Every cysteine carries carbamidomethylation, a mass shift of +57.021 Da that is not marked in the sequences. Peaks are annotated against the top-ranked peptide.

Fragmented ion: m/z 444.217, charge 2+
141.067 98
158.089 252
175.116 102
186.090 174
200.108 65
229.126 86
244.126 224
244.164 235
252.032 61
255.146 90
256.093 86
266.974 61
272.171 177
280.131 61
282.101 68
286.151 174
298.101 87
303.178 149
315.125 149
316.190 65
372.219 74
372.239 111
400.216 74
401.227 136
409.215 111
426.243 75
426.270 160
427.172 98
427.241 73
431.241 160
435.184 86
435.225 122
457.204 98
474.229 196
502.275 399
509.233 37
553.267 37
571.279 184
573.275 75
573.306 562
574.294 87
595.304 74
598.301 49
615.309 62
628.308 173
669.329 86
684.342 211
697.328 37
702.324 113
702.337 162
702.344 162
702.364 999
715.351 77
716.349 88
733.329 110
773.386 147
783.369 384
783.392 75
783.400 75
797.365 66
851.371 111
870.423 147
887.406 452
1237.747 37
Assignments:
  175.116 y1+ +R
  303.178 y2+ +Q
  431.241 y3+ +Q
  502.275 y4+ +A
  573.306 y5+ +A
  702.344 y6+ +E
  773.386 y7+ +A
  186.090 b2+ +NA
  315.125 b3+ +E
  457.204 b5+ +AA
  286.151 y2-NH3+
  684.342 y6-H2O+
  298.101 b3-NH3+
  158.089 a2+
Leading candidate: NAEAAQQR (prob. 99%)
Modifications: none | Theoretical neutral mass: 886.4257 Da | Bonds covered: 7 of 7 | Stretches of unproven order: none

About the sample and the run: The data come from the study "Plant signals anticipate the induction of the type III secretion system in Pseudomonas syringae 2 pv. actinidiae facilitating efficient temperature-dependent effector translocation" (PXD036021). The sample comes from Pseudomonas syringae. Enzyme: trypsin. Source instrument: TripleTOF 5600.